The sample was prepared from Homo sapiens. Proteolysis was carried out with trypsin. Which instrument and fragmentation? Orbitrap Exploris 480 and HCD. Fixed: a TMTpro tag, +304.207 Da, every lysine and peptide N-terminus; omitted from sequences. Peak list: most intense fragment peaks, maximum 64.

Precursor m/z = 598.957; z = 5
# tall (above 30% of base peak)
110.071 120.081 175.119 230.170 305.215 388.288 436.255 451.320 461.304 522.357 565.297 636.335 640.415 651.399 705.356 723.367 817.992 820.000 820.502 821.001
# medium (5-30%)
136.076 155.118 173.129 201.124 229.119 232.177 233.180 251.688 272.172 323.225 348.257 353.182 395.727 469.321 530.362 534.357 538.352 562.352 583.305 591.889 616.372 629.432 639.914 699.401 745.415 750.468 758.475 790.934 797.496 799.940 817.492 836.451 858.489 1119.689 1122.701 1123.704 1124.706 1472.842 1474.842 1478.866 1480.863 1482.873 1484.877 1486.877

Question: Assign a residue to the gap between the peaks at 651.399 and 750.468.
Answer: They sit 99.069 apart, and that matches valine (V) (residue mass 99.068).

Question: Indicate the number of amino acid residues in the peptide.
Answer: 17 residues long.

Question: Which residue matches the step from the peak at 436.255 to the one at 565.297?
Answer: For a gap of 129.042, the match is glutamine (Q) with deamidation, with residue mass 129.043.

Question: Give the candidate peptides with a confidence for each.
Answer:
- MQ[+0.9840]ASIEKGGSLPKVEAK (99%)

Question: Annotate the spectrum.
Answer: cleaved tag at 305.22 | b1 at 436.26 | y1 at 451.32 | y2 at 522.36 | b2 at 565.30 | y5++ at 591.89 | internal-PKV at 629.43 | b3 at 636.34 | y6++ at 640.42 | y3 at 651.40 | b7++ at 699.40 | b4-H2O at 705.36 | b4 at 723.37 | y4 at 750.47 | internal-PKVE at 758.48 | b10-H2O++ at 790.93 | y10++ at 797.50 | b10++ at 799.94 | b5 at 836.45

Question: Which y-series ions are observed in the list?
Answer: y1, y2, y3, y4, y5, y6 and y10.

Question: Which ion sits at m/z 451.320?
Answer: m/z 451.320 = y1; the last residue (K), charge 1+.